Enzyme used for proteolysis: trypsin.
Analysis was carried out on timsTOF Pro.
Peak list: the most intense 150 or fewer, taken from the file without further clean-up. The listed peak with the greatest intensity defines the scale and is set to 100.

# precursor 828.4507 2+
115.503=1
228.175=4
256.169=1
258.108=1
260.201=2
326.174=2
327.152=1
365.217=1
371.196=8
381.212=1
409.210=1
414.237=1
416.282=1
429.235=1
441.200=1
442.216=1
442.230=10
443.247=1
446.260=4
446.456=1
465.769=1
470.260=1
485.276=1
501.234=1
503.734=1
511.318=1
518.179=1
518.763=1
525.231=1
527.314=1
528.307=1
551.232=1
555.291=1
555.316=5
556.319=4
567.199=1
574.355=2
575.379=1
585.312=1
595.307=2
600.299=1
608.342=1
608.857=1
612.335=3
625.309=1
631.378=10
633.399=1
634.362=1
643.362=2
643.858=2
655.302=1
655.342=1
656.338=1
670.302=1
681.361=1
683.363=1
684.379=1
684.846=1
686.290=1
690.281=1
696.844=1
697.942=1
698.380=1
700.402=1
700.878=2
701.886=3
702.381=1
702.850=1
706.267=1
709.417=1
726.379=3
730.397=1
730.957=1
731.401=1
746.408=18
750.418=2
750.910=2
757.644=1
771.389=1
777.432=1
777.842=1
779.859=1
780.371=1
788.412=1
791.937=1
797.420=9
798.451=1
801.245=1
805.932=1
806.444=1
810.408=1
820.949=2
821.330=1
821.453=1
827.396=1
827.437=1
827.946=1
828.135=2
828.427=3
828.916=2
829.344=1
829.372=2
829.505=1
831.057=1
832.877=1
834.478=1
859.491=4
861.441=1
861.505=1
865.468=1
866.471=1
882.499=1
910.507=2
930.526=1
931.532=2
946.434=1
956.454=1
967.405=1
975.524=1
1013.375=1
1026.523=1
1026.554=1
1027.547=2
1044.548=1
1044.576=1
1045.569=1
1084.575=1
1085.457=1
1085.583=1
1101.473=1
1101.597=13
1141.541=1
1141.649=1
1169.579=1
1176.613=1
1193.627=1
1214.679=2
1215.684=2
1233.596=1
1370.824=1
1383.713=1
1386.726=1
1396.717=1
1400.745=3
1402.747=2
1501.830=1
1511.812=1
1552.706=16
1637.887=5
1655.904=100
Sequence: [+57.0215]-VVDALGNAIDGKGEIK
Reliability: 0.90
Theoretical neutral mass: 1654.8890 Da
Mass error: -1.3 ppm
Backbone bonds with an ion: 13 of 15
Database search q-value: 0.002
Neutral mass: 1654.887 Da
Ions assigned: 260.201: y2, 446.260: y4, 574.355: y5, 631.378: y6, 746.408: y7, 859.491: y8, 930.526: y9, 465.769: y9^2, 1044.576: y10, 1101.597: y11, 1214.679: y12, 643.362: y13^2, 1400.745: y14, 700.878: y14^2, 750.418: y15^2, 256.169: b2, 371.196: b3, 442.230: b4, 555.316: b5, 612.335: b6, 726.379: b7, 797.420: b8, 910.507: b9, 1396.717: b14, 429.235: y4-NH3, 1026.554: y10-H2O, 1027.547: y10-NH3, 1084.575: y11-NH3, 634.362: y13-H2O^2, 1383.713: y14-NH3, 1193.627: b12-NH3, 228.175: a2, 414.237: a4, 1655.904: precursor, 556.319: b5 isotope, 643.858: y13^2 isotope, 1215.684: y12 isotope